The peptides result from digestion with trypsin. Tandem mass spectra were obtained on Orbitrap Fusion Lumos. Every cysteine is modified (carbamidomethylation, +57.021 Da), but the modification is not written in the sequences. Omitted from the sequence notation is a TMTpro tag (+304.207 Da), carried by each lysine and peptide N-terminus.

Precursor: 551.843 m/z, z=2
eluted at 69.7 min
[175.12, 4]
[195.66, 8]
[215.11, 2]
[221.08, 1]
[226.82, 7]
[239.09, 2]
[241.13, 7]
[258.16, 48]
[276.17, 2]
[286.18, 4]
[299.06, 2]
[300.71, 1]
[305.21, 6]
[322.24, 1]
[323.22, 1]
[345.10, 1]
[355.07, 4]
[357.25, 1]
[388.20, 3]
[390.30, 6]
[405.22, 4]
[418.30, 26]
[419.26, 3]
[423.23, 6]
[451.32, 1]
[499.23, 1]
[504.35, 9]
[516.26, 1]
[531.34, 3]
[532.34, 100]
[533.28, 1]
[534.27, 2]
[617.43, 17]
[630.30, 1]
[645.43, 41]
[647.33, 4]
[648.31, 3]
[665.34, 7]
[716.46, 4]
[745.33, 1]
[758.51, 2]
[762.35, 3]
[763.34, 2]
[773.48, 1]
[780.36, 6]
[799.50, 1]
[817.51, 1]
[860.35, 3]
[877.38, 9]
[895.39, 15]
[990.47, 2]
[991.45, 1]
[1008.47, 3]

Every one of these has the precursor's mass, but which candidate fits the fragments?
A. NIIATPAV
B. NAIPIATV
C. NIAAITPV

NIIATPAV (A). Looking at matched b and y ions, we get 6 for A, 1 for B and 2 for C.

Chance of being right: 90%
Assignments:
286.18 y3
305.21 cleaved tag
419.26 b1
504.35 a2
532.34 b2
617.43 a3
645.43 b3
716.46 b4
799.50 b5-H2O
817.51 b5
Looks chimeric with: INLLDDNQFTR/3 at m/z 551.64, with y1 175.12, y2 276.17, y3 423.23, y5 665.34, b4 758.51, y6 780.36, y7 895.39, y8 1008.47